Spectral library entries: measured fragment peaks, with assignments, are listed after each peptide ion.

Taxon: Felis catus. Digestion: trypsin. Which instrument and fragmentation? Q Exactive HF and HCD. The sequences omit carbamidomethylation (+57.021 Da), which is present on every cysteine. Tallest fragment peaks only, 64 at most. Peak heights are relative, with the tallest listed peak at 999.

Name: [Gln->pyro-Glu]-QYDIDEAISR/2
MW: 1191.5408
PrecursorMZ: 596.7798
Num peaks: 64
84.045 137 a1
84.082 35
86.097 999 imm. L/I
88.040 96 imm. D
101.071 117 imm. Q
102.055 22 imm. E
104.053 79
107.049 21
112.087 27 imm. R-NH3
120.081 204
129.103 42
130.086 34
136.076 424 imm. Y
147.114 47
158.092 27 y1-NH3
159.091 22
173.129 26 internal IS-CO
175.119 295 y1
181.059 22
183.113 30 internal IS-H2O
185.130 25 internal AI
185.165 32
197.129 117
201.088 23 internal EA
201.125 228 internal IS
203.121 178
208.463 76
208.487 69
217.134 207
225.123 37
229.118 81 internal DI
231.117 28
233.128 132
235.144 141
243.135 29
244.093 23
245.077 91 internal DE
245.128 374 y2-NH3
247.107 186 a2
261.123 248
262.152 215 y2
263.136 30
273.311 22
275.103 173 b2
316.114 91 internal DEA
353.182 28
358.210 22 y3-NH3
360.191 112
375.234 89 y3
390.130 125 b3
408.192 205
446.272 250 y4
449.242 43
468.210 32
475.220 111 a4
479.265 47
503.219 27 b4
507.261 42
557.310 25 y5-H2O
575.319 205 y5
632.012 24
672.335 38 y6-H2O
690.342 644 y6
961.463 36
Confidence: 99%

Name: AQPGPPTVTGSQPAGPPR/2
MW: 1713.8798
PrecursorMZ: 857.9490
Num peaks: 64
126.055 15
127.087 60 internal PG-CO
155.082 240 internal PG
166.050 24
167.118 15 internal PP-CO
175.119 81 y1
183.077 73 b2-NH3
185.129 18
195.113 17 internal PP
199.107 15 internal PT
200.103 118 b2
252.135 63 internal PGP
255.145 34 y2-NH3
272.172 30 y2
278.150 36 internal PPT-H2O
286.176 18
296.160 35 internal PPT
335.172 41
336.167 17 b4-H2O
349.187 22 internal PGPP
351.205 16
352.199 19 y3-NH3
353.183 16 internal GPPT
367.237 28
368.235 18
369.226 45 y3
377.217 20
383.155 19
385.248 19
395.231 41 internal PPTV
426.247 43 y4
432.224 56
434.241 31
450.235 17 internal PGPPT
454.193 59
454.266 31
455.270 36
472.202 31
472.280 18
521.307 18
531.293 37
549.305 32 internal PGPPTV
594.336 154 y6
616.385 39
632.838 68 y13(2+)
659.349 21
672.360 57 y14-H2O(2+)
681.363 999 y14(2+)
700.866 16 y15-H2O(2+)
709.874 27 y15(2+)
722.395 32 y7
749.394 24 y16-H2O(2+)
758.400 211 y16(2+)
809.423 41 y8
840.448 17
866.448 159 y9
967.496 314 y10
1066.565 97 y11
1167.614 75 y12
1246.652 16 y13-H2O
1264.668 288 y13
1361.718 64 y14
1418.741 65 y15
1515.797 119 y16
Confidence: 99%